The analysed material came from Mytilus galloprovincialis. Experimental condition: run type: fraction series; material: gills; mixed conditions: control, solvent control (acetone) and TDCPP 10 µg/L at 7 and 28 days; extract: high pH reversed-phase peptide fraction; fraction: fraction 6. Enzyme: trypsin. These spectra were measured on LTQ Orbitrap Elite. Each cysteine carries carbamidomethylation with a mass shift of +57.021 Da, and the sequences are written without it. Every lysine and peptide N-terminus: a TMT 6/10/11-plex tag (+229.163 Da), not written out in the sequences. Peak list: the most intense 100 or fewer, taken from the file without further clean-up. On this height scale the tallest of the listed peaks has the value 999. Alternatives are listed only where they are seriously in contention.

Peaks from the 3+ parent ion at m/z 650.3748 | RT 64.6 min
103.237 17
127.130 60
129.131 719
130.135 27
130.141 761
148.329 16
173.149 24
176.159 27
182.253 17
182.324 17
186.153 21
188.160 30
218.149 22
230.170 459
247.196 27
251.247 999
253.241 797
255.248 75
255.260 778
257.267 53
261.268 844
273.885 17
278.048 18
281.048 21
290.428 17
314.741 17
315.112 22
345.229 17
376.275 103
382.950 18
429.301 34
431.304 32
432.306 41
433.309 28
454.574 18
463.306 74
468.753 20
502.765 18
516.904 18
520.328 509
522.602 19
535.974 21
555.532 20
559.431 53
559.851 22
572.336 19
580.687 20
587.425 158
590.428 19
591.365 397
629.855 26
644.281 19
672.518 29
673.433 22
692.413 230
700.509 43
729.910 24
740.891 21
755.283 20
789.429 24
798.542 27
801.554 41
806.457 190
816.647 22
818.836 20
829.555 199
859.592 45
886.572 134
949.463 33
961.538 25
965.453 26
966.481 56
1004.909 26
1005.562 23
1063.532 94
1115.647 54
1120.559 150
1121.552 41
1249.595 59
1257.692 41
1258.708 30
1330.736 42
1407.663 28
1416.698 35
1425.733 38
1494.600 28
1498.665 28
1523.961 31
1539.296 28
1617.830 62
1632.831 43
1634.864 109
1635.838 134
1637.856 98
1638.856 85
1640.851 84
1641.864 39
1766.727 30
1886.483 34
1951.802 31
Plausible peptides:
- KIEGPCNTAGSK	high
Modifications: only the fixed ones; Calculated monoisotopic mass: 1948.1020 Da; Intensity explained: 46%; Cleavages seen: 11 of 11; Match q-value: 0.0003; Protein: Cilia- and flagella-associated protein 161 (MGAL_10B009340, A0A8B6F3H7); Protein positions: 109-120; Species: Mytilus galloprovincialis; Measured neutral mass: 1948.103 Da; Residues the ladder does not order: none
Peaks accounted for:
| m/z | ion |
|---|---|
| 127.13 | reporter |
| 129.13 | reporter |
| 130.14 | reporter |
| 130.14 | reporter |
| 230.17 | tag ion |
| 315.11 | internal GPC |
| 376.28 | y1 |
| 463.31 | y2 |
| 520.33 | y3 |
| 559.43 | a1 |
| 572.34 | b6 2+ |
| 587.43 | b1 |
| 591.37 | y4 |
| 672.52 | a2 |
| 692.41 | y5 |
| 700.51 | b2 |
| 789.43 | y6-NH3 |
| 801.55 | a3 |
| 806.46 | y6 |
| 829.56 | b3 |
| 886.57 | b4 |
| 949.46 | y7-NH3 |
| 966.48 | y7 |
| 1063.53 | y8 |
| 1120.56 | y9 |
| 1121.55 | y9 13C |
| 1249.60 | y10 |
| 1257.69 | b7 |